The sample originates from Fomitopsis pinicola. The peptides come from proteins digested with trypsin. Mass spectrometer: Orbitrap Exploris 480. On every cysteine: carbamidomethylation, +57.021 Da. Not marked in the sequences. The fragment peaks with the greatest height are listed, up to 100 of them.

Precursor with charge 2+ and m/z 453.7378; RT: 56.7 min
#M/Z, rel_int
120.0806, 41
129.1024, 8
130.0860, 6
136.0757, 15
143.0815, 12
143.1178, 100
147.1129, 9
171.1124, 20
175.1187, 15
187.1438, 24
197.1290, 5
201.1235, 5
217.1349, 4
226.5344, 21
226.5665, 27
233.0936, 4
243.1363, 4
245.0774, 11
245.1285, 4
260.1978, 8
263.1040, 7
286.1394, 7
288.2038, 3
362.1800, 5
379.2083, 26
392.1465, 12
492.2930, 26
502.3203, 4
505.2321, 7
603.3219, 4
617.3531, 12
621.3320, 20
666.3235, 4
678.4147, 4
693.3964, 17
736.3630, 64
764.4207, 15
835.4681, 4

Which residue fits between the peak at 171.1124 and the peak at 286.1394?
With a residue mass of 115.0269, aspartate (D) matches the gap of 115.0270.

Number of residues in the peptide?
Peptide length = 8 residues.

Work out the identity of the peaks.
175.1187 = y1 +R, 379.2083 = y3 +GF, 492.2930 = y4 +L, 621.3320 = y5 +E, 736.3630 = y6 +D, 171.1124 = b2 +GL, 286.1394 = b3 +D, 362.1800 = y3-NH3, 603.3219 = y5-H2O, 143.1178 = a2, 245.0774 = int DE, 120.0806 = F immonium

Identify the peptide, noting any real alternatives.
GLDELGFR
Confidence: firm